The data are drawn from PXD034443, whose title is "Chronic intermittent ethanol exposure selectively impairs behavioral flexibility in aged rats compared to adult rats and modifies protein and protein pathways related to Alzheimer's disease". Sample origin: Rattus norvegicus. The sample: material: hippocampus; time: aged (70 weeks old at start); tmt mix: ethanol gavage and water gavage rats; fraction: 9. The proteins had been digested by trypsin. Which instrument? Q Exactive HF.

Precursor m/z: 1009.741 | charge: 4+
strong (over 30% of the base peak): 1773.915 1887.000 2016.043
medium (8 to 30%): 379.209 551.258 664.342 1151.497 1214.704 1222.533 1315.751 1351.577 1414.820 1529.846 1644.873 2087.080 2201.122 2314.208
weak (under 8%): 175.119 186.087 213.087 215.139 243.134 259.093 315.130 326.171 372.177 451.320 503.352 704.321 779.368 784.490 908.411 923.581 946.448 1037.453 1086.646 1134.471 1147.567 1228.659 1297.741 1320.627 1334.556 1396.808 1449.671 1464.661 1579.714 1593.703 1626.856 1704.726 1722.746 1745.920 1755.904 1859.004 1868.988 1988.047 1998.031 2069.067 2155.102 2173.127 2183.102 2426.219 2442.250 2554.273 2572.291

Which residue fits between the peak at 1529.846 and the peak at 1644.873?
Here the gap is 115.027, a match for aspartate (D) with its residue mass of 115.027.

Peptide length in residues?
It contains 30 residues.

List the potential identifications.
[TMTpro]-K[TMTpro]ADYQTVDDEIEANIEEIEANEEDIGDGFR [99%]

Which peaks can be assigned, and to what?
175.119 y1, 186.087 int AN, 215.139 int EI-CO, 243.134 int EI, 259.093 int EE, 315.130 int EAN, 372.177 int EIE, 379.209 y3, 551.258 y5, 664.342 y6, 779.368 y7, 908.411 y8, 923.581 b3, 1037.453 y9, 1086.646 b4, 1134.471 y10-NH3, 1151.497 y10, 1214.704 b5, 1222.533 y11, 1297.741 b6-H2O, 1315.751 b6, 1334.556 y12-NH3, 1351.577 y12, 1396.808 b7-H2O, 1414.820 b7, 1464.661 y13, 1529.846 b8, 1593.703 y14, 1626.856 b9-H2O, 1644.873 b9, 1704.726 y15-H2O, 1722.746 y15, 1745.920 a10, 1755.904 b10-H2O, 1773.915 b10, 1859.004 a11, 1868.988 b11-H2O, 1887.000 b11, 1988.047 a12, 1998.031 b12-H2O, 2016.043 b12, 2069.067 b13-H2O, 2087.080 b13, 2173.127 a14, 2183.102 b14-H2O, 2201.122 b14, 2314.208 b15, 2426.219 b16-NH3, 2554.273 b17-H2O, 2572.291 b17

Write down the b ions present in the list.
b3, b4, b5, b6, b7, b8, b9, b10, b11, b12, b13, b14, b15 and b17.